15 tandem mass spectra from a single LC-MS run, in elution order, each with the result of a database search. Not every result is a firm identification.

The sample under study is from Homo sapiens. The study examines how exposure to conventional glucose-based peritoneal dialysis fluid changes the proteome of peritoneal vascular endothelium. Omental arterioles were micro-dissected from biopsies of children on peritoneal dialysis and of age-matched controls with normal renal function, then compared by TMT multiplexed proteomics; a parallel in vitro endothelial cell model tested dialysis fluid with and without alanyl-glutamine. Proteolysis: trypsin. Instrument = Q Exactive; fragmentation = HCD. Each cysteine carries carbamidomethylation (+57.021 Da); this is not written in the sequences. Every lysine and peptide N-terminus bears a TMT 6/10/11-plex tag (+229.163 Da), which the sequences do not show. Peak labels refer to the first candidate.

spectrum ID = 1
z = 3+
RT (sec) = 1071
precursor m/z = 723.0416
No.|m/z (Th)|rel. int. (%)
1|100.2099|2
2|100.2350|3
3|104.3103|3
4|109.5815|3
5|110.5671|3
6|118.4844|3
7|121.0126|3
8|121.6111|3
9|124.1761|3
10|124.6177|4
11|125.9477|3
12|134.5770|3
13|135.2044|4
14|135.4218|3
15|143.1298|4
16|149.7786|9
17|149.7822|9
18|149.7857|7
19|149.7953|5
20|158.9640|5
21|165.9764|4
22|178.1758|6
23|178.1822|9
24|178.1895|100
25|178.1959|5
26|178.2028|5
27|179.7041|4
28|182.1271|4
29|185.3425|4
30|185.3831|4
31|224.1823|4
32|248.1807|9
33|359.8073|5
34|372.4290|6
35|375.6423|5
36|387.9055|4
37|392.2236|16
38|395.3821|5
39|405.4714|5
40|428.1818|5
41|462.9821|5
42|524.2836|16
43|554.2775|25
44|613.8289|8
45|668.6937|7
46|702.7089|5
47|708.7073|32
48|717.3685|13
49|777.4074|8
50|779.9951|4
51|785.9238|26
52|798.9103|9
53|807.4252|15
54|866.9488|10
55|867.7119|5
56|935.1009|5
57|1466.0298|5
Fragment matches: -
Ranked matches: unidentified

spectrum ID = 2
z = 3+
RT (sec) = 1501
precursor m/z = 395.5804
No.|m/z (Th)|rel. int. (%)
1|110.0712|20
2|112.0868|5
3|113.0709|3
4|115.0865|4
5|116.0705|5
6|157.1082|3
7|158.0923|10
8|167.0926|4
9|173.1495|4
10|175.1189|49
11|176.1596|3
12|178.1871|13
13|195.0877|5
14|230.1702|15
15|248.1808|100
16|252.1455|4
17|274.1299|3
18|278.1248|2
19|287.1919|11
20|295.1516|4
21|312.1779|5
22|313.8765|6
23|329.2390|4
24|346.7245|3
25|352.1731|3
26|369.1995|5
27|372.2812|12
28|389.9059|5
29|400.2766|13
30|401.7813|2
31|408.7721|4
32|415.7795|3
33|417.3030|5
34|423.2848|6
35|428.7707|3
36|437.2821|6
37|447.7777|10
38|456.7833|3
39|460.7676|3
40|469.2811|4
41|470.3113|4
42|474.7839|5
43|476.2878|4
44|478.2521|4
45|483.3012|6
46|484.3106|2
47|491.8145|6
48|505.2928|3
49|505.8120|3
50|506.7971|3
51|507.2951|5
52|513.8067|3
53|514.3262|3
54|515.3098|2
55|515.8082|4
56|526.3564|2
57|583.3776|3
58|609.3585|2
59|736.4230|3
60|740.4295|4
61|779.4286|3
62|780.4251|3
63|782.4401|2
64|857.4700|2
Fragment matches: -
Ranked matches: not identified

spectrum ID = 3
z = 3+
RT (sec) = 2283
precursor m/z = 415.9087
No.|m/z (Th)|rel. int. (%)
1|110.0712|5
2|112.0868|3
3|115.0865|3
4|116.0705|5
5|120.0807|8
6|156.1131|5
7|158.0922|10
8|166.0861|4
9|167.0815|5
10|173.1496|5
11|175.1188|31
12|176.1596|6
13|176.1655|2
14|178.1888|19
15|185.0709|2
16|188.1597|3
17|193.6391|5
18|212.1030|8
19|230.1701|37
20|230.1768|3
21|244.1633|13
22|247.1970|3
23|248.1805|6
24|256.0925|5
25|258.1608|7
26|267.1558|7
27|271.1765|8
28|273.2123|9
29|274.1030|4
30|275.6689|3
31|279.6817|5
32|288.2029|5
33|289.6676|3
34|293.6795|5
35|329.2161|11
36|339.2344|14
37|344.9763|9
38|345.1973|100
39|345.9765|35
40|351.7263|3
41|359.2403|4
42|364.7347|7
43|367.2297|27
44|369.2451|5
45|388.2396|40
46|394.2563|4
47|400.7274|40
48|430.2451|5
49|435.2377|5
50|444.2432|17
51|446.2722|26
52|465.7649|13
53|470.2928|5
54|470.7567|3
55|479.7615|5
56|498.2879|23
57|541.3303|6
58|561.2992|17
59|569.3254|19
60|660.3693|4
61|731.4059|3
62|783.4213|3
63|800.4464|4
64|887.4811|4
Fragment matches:
Imm-R-NH3 112.0868
y_1-NH3 158.0922
y_1 175.1188
b_1(2+) 193.6391
whole tag 230.1701
internal DSA-H2O 256.0925
b_2(2+) 258.1608
y_2-NH3 271.1765
internal DSA 274.1030
y_2 288.2029
b_3(2+) 293.6795
y_3 359.2403
b_5(2+) 400.7274
b_6-H2O(2+) 435.2377
b_6(2+) 444.2432
y_4 446.2722
b_7-H2O(2+) 470.7567
b_7(2+) 479.7615
b_2-NH3 498.2879
y_5 561.2992
b_3-NH3 569.3254
y_6 660.3693
y_7 731.4059
b_5-NH3 783.4213
b_5 800.4464
b_6 887.4811
Ranked matches:
1. REAVDSALR - secure
Calculated mass: 1244.7040 Da
Share of listed intensity explained: 42%
Taxon: Homo sapiens

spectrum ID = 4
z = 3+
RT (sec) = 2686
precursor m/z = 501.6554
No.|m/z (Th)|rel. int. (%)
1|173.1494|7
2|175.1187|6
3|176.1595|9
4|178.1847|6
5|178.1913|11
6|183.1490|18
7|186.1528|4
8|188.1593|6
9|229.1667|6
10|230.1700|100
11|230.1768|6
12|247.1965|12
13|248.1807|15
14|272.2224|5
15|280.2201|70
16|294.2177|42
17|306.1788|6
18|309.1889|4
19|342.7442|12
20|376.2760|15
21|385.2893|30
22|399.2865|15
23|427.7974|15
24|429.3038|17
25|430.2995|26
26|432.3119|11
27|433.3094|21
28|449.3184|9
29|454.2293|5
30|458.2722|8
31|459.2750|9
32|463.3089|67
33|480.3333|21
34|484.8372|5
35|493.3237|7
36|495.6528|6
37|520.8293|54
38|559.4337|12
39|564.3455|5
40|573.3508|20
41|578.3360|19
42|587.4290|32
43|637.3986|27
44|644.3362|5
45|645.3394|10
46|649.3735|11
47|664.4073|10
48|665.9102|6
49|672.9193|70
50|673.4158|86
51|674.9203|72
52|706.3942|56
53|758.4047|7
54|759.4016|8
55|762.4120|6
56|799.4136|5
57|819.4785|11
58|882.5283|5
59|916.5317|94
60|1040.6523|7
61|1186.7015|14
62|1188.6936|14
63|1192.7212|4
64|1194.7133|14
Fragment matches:
whole tag 230.1700
b_1(2+) 294.2177
b_2(2+) 342.7442
y_1 376.2760
b_3(2+) 399.2865
b_4(2+) 427.7974
internal PIGAD 454.2293
y_2 463.3089
precursor-H2O(3+) 495.6528
b_6(2+) 520.8293
a_1 559.4337
b_7(2+) 564.3455
y_3 578.3360
b_1 587.4290
y_4 649.3735
y_5 706.3942
y_6 819.4785
y_7 916.5317
b_6 1040.6523
Ranked matches:
1. KPIGADSK - secure
Calculated mass: 1501.9437 Da
Share of listed intensity explained: 44%
Taxon: Homo sapiens

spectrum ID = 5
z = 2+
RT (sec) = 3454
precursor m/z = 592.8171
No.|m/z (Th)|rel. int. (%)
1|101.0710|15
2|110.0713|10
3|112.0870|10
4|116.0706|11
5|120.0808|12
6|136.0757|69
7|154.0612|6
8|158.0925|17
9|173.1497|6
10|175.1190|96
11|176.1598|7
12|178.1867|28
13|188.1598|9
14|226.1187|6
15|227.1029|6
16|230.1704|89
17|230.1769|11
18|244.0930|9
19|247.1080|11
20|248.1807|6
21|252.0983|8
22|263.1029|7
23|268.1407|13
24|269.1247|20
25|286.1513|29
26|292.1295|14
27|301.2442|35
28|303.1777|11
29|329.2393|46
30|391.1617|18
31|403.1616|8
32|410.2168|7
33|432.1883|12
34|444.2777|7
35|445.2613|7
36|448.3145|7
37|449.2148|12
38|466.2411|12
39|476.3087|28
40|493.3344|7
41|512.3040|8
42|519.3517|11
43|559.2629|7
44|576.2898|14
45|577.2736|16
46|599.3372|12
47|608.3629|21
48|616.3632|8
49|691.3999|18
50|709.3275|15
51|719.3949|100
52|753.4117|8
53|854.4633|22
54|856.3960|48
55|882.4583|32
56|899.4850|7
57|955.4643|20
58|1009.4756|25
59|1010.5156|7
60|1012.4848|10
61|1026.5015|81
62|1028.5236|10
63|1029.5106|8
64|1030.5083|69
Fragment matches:
Imm-Q 101.0710
Imm-R-NH3 112.0870
Imm-F 120.0808
Imm-Y 136.0757
y_1-NH3 158.0925
y_1 175.1190
whole tag 230.1704
internal DQ 244.0930
internal FD 263.1029
y_2-NH3 286.1513
internal QY 292.1295
a_1 301.2442
y_2 303.1777
b_1 329.2393
internal FDQ 391.1617
a_2 448.3145
y_3-NH3 449.2148
y_3 466.2411
b_2 476.3087
y_4-H2O 576.2898
y_4-NH3 577.2736
a_4 691.3999
y_5 709.3275
b_4 719.3949
a_5 854.4633
y_6 856.3960
b_5 882.4583
b_6 1010.5156
Ranked matches:
1. VFDQYQR - probable
Calculated mass: 1183.6189 Da
Share of listed intensity explained: 61%
Taxon: Homo sapiens

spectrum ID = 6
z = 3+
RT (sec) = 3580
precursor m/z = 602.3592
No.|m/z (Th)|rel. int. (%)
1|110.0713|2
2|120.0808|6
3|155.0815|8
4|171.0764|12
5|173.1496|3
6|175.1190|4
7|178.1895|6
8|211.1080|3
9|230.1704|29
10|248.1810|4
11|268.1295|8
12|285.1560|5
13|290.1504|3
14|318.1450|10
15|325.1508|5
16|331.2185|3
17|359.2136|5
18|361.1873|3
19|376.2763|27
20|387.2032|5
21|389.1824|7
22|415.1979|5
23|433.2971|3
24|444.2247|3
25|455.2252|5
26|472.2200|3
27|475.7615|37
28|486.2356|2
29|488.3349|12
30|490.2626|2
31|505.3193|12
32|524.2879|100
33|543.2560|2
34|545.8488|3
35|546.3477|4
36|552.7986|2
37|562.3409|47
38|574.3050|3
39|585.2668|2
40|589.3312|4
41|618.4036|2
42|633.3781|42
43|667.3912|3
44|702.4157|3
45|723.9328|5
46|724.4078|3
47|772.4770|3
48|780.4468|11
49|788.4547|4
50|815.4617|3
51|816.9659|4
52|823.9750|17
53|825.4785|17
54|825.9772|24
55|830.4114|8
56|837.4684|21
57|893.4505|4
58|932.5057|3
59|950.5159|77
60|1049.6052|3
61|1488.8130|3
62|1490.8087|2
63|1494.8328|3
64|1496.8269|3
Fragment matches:
whole tag 230.1704
a_1 331.2185
b_1 359.2136
y_1 376.2763
y_4(2+) 488.3349
y_2 505.3193
y_5(2+) 545.8488
y_3 618.4036
y_7(2+) 667.3912
y_8(2+) 723.9328
b_5 830.4114
Ranked matches:
1. ELNEDKLEK - probable
Calculated mass: 1804.0551 Da
Share of listed intensity explained: 16%
Taxon: Homo sapiens

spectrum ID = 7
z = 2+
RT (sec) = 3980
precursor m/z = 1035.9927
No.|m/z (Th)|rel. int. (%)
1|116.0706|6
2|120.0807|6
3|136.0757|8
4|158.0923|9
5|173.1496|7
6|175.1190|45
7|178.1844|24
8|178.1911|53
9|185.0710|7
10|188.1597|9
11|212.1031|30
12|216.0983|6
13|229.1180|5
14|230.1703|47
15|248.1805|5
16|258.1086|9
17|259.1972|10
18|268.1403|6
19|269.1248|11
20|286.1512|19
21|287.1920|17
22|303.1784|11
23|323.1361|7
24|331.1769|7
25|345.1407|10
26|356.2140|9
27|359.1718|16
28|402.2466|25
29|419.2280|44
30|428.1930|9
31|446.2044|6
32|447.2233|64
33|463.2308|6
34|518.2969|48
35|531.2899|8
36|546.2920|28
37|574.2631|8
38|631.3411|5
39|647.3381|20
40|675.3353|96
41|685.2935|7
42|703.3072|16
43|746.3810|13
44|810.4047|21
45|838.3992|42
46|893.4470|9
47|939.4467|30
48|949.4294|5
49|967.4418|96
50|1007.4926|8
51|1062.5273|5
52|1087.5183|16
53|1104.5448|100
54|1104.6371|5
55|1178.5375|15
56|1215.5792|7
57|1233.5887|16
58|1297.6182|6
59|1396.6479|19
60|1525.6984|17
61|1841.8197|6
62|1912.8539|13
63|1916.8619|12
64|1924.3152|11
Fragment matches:
Imm-F 120.0807
Imm-Y 136.0757
y_1-NH3 158.0923
y_1 175.1190
internal PN 212.1031
internal SQ 216.0983
internal VE 229.1180
whole tag 230.1703
internal QE 258.1086
a_1 259.1972
y_2-NH3 286.1512
b_1 287.1920
y_2 303.1784
internal SQE 345.1407
internal PNF 359.1718
y_3 402.2466
a_2 419.2280
internal PNFS 446.2044
b_2 447.2233
a_3 518.2969
y_4 531.2899
b_3 546.2920
internal PNFSQ 574.2631
a_4 647.3381
b_4 675.3353
internal PNFSQE 703.3072
y_6 746.3810
a_5 810.4047
b_5 838.3992
y_7 893.4470
a_6 939.4467
b_6-H2O 949.4294
b_6 967.4418
y_8 1007.4926
y_9-NH3 1087.5183
y_9 1104.5448
b_8 1178.5375
y_10-H2O 1215.5792
y_10 1233.5887
y_11 1396.6479
y_12 1525.6984
Ranked matches:
1. GCVEYEPNFSQEVQR - secure
Calculated mass: 2069.9679 Da
Share of listed intensity explained: 81%
Taxon: Homo sapiens

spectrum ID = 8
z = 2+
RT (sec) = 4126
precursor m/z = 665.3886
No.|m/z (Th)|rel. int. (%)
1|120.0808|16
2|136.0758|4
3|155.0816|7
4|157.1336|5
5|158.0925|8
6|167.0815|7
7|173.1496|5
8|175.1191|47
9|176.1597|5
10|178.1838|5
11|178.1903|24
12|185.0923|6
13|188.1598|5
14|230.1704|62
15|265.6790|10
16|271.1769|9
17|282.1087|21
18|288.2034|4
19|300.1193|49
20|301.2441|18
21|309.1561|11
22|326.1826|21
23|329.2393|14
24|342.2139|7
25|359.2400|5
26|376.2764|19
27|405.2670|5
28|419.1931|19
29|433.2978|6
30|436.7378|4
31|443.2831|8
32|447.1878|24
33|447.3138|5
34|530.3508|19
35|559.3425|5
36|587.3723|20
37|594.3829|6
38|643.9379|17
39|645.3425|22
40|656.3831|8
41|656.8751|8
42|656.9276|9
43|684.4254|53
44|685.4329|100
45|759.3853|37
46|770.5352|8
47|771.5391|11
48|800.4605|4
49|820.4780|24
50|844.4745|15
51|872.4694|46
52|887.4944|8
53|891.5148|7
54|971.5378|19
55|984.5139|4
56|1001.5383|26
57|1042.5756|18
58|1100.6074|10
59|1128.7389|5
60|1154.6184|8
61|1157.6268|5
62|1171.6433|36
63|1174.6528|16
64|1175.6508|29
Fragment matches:
y_1-NH3 158.0925
y_1 175.1191
whole tag 230.1704
y_2-NH3 271.1769
y_2 288.2034
a_1 301.2441
b_1 329.2393
y_3-NH3 342.2139
y_3 359.2400
b_2 443.2831
b_4 645.3425
precursor-H2O(2+) 656.3831
precursor-NH3(2+) 656.8751
y_7 685.4329
b_6 759.3853
y_8 800.4605
a_7 844.4745
b_7 872.4694
y_9 887.4944
b_8 971.5378
y_10-NH3 984.5139
y_10 1001.5383
b_9 1042.5756
Ranked matches:
1. VNSDGGLVALR - secure
Calculated mass: 1328.7615 Da
Share of listed intensity explained: 46%
Taxon: Homo sapiens

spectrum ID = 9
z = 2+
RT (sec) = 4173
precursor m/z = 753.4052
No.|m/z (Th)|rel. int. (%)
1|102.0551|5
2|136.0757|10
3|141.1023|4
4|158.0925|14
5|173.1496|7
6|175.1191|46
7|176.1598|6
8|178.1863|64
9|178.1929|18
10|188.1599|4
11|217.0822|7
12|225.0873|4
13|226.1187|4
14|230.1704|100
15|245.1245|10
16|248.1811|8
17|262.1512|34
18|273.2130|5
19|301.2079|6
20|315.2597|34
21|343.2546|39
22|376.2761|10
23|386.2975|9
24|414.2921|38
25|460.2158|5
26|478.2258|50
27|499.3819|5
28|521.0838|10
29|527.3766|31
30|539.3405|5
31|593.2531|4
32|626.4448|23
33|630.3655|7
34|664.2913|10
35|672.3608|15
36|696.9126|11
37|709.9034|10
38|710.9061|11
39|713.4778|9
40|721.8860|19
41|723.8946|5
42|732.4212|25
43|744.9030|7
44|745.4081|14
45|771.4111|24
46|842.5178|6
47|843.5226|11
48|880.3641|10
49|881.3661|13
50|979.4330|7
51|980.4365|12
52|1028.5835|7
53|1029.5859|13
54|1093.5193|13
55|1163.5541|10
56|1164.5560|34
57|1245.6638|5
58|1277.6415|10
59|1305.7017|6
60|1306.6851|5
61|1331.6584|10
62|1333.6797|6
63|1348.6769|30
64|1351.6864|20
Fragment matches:
Imm-E 102.0551
y_1-NH3 158.0925
y_1 175.1191
internal SE 217.0822
whole tag 230.1704
y_2-NH3 245.1245
y_2 262.1512
a_1 315.2597
b_1 343.2546
a_2 386.2975
b_2 414.2921
y_4-H2O 460.2158
y_4 478.2258
a_3 499.3819
b_3 527.3766
y_5 593.2531
b_4 626.4448
y_6 664.2913
b_5 713.4778
b_6 842.5178
y_8 880.3641
y_9 979.4330
b_8 1028.5835
y_11 1163.5541
Ranked matches:
1. IALVSEADSESR - secure
Calculated mass: 1504.7936 Da
Share of listed intensity explained: 51%
Taxon: Homo sapiens

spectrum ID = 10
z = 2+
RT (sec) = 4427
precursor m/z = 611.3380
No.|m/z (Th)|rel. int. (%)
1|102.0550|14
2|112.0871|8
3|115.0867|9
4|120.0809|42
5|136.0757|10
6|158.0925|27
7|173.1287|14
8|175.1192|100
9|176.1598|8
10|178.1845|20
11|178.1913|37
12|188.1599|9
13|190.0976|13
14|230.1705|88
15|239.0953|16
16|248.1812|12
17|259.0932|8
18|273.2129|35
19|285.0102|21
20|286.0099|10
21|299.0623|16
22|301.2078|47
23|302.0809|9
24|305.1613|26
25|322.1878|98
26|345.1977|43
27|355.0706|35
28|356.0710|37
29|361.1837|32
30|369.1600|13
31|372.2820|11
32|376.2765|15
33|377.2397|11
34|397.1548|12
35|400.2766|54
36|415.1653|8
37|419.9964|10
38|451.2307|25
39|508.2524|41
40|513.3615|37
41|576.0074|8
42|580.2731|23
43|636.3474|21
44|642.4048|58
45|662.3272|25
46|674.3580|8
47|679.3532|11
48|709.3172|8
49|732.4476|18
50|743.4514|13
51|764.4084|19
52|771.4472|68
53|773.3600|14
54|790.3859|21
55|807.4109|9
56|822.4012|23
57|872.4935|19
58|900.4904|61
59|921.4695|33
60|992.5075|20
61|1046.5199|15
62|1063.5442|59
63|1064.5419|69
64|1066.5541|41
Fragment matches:
Imm-E 102.0550
Imm-R-NH3 112.0871
Imm-F 120.0809
y_1-NH3 158.0925
y_1 175.1192
whole tag 230.1705
internal EE 259.0932
a_1 273.2129
b_1 301.2078
y_2-NH3 305.1613
y_2 322.1878
a_2 372.2820
b_2 400.2766
y_3 451.2307
b_3 513.3615
y_4 580.2731
b_4 642.4048
y_5 709.3172
a_5 743.4514
b_5 771.4472
y_6 822.4012
a_6 872.4935
b_6 900.4904
y_7 921.4695
Ranked matches:
1. AVLEEEFR - secure
Calculated mass: 1220.6604 Da
Share of listed intensity explained: 53%
Taxon: Homo sapiens

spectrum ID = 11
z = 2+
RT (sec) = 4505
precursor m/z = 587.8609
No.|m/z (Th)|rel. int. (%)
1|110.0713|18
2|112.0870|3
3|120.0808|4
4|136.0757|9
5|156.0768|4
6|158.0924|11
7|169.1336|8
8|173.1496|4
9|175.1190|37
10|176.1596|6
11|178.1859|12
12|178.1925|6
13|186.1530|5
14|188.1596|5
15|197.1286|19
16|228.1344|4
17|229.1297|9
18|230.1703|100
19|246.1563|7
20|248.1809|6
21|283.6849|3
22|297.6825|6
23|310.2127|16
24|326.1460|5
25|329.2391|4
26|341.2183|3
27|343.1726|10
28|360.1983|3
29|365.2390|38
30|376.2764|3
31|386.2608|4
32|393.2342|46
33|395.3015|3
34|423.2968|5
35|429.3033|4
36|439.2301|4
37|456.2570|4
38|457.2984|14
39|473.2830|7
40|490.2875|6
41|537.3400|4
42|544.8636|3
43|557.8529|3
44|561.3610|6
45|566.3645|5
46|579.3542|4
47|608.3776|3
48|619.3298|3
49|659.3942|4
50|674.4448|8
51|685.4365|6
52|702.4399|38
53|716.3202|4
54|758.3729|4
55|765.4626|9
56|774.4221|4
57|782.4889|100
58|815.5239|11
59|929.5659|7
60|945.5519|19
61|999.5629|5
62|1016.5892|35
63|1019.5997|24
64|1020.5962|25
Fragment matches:
Imm-R-NH3 112.0870
Imm-Y 136.0757
y_1-NH3 158.0924
internal PV-CO 169.1336
y_1 175.1190
internal PV 197.1286
internal LN 228.1344
y_2-NH3 229.1297
whole tag 230.1703
y_2 246.1563
internal PVI 310.2127
internal ILN 341.2183
y_3-NH3 343.1726
y_3 360.1983
a_1 365.2390
b_1 393.2342
internal PVIL 423.2968
y_4-NH3 456.2570
y_4 473.2830
b_2 490.2875
internal PVILN 537.3400
a_3 561.3610
precursor-NH3(2+) 579.3542
internal PVILNA 608.3776
a_4 674.4448
y_6 685.4365
b_4 702.4399
y_7-NH3 765.4626
y_7 782.4889
b_5 815.5239
b_6 929.5659
Ranked matches:
1. YPVILNAR - secure
Calculated mass: 1173.7073 Da
Share of listed intensity explained: 68%
Taxon: Homo sapiens

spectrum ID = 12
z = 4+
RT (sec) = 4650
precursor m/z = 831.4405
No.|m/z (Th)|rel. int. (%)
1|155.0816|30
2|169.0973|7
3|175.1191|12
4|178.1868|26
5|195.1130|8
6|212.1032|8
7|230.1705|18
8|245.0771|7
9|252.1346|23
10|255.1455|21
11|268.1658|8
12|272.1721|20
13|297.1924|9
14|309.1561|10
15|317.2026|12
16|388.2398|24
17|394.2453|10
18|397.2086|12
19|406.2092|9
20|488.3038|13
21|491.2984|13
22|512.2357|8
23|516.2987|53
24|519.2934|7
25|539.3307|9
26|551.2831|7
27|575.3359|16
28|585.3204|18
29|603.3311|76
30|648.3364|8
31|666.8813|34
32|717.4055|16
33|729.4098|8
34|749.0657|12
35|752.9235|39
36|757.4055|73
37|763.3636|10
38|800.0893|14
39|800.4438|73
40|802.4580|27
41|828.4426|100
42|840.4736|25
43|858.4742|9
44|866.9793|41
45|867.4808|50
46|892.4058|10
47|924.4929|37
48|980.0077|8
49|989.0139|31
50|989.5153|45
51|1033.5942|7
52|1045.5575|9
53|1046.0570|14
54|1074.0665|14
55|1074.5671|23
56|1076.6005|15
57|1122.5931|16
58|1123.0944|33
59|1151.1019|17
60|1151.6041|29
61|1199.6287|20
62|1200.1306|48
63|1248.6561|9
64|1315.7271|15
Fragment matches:
internal PG 155.0816
internal AP 169.0973
y_1 175.1191
internal PP 195.1130
internal GPG 212.1032
whole tag 230.1705
internal ED 245.0771
internal PPG 252.1346
y_2-NH3 255.1455
internal PGL 268.1658
y_2 272.1721
internal PGPG 309.1561
b_1 317.2026
b_2 388.2398
internal PGLE 397.2086
internal PPGPG 406.2092
a_3 488.3038
internal PGLED 512.2357
b_3 516.2987
internal PPGPGL 519.2934
y_5 539.3307
internal PGPGLE 551.2831
a_4 575.3359
b_4-H2O 585.3204
b_4 603.3311
y_13(2+) 666.8813
y_14(2+) 717.4055
a_6 729.4098
y_15(2+) 752.9235
b_6 757.4055
y_24(3+) 800.0893
a_7 800.4438
y_16(2+) 802.4580
b_7 828.4426
y_8 840.4736
y_17-NH3(2+) 858.4742
y_17(2+) 866.9793
y_17(2+) iso1 867.4808
y_18(2+) 924.4929
y_19-H2O(2+) 980.0077
y_19(2+) 989.0139
y_19(2+) iso1 989.5153
y_20(2+) 1045.5575
y_20(2+) iso1 1046.0570
y_21(2+) 1074.0665
y_21(2+) iso1 1074.5671
y_10-NH3 1076.6005
y_22(2+) 1122.5931
y_22(2+) iso1 1123.0944
y_23(2+) 1151.1019
y_23(2+) iso1 1151.6041
y_24(2+) 1199.6287
y_24(2+) iso1 1200.1306
y_13-NH3 1315.7271
Ranked matches:
1. SAQSPGAPPGPGLEDEVATPAAPRPGFPAVPR - secure
Calculated mass: 3321.7309 Da
Share of listed intensity explained: 92%
Taxon: Homo sapiens

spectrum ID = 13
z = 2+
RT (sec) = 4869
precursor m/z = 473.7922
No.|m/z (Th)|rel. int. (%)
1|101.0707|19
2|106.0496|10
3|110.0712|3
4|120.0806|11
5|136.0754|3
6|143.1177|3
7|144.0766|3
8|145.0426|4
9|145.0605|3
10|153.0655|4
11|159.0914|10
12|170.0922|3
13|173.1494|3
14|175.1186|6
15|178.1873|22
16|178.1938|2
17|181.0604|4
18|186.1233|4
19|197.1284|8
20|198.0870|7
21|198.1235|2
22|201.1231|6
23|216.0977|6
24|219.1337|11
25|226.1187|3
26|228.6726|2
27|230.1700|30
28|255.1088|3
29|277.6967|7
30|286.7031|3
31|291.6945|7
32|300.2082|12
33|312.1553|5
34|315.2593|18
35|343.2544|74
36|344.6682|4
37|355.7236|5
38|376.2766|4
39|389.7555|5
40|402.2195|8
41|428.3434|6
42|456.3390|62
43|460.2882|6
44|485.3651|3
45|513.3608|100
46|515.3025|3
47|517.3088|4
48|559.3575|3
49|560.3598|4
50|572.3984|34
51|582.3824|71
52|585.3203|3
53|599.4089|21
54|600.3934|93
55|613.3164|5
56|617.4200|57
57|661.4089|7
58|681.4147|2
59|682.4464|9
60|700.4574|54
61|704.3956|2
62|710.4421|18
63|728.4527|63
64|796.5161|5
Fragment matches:
Imm-Q 101.0707
y_1 106.0496
internal GS 145.0605
internal SQ-H2O 198.0870
y_2-H2O 201.1231
internal SQ 216.0977
y_2 219.1337
whole tag 230.1700
a_1 315.2593
b_1 343.2544
a_2 428.3434
b_2 456.3390
a_3 485.3651
b_3 513.3608
a_4 572.3984
b_4-H2O 582.3824
b_4 600.3934
a_5 700.4574
b_5-H2O 710.4421
b_5 728.4527
Ranked matches:
1. LLGSQLS - favoured

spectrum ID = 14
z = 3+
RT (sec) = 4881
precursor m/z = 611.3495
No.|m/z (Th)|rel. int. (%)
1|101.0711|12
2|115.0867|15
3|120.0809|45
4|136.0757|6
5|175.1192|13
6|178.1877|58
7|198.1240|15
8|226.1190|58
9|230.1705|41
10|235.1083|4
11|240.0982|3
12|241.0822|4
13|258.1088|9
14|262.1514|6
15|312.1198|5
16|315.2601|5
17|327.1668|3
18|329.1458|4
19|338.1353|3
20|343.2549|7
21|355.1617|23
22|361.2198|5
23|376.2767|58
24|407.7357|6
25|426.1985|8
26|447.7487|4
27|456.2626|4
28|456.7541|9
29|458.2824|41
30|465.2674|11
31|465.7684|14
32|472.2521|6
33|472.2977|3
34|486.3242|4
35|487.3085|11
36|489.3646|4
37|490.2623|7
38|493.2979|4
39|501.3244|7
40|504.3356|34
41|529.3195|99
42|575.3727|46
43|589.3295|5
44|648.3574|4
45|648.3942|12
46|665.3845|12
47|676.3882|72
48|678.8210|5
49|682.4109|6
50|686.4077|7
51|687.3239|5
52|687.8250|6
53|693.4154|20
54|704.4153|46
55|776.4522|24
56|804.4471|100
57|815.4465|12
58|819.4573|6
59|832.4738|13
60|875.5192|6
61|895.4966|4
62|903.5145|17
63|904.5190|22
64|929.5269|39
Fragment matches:
Imm-Q 101.0711
Imm-F 120.0809
internal PQ-CO 198.1240
internal PQ 226.1190
whole tag 230.1705
internal QE-H2O 240.0982
internal QE 258.1088
a_1 315.2601
internal QEA 329.1458
b_1 343.2549
internal PQE 355.1617
y_1 376.2767
y_5-H2O(2+) 407.7357
internal PQEA 426.1985
y_6-H2O(2+) 456.2626
y_6-NH3(2+) 456.7541
b_2 458.2824
y_6(2+) 465.2674
y_2-H2O 486.3242
y_2-NH3 487.3085
a_3 501.3244
y_2 504.3356
b_3 529.3195
y_3 575.3727
a_4 648.3942
b_4 676.3882
y_4-H2O 686.4077
y_4 704.4153
a_5 776.4522
b_5 804.4471
y_5-NH3 815.4465
y_5 832.4738
a_6 875.5192
b_6 903.5145
y_6 929.5269
Ranked matches:
1. IDAFQVPQEAQK - secure
Calculated mass: 1831.0245 Da
Share of listed intensity explained: 78%
Taxon: Homo sapiens

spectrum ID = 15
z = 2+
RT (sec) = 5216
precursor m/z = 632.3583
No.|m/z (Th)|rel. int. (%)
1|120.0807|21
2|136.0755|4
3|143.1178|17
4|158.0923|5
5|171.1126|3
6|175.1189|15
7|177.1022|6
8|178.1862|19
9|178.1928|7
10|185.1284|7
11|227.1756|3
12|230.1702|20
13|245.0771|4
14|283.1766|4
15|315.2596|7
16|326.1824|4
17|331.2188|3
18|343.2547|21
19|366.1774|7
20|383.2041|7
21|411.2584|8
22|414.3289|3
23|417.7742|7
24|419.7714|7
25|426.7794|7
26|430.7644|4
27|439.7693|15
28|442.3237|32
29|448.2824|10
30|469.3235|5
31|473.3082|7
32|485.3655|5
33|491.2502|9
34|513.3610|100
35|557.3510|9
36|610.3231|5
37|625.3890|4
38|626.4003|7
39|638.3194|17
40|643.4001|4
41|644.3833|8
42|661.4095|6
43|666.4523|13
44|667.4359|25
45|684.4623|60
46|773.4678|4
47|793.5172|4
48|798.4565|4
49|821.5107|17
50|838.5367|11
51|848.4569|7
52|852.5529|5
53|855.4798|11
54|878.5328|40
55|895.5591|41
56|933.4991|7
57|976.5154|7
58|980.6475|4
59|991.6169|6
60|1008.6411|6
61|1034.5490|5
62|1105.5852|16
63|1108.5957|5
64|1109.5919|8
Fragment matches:
Imm-F 120.0807
y_1-NH3 158.0923
y_1 175.1189
whole tag 230.1702
b_1 331.2188
b_2 491.2502
a_3 610.3231
y_6 626.4003
b_3 638.3194
y_7 773.4678
b_5 848.4569
y_8 933.4991
b_7 976.5154
Ranked matches:
1. TCFPLAGLR - probable
Calculated mass: 1262.7008 Da
Share of listed intensity explained: 16%
Taxon: Homo sapiens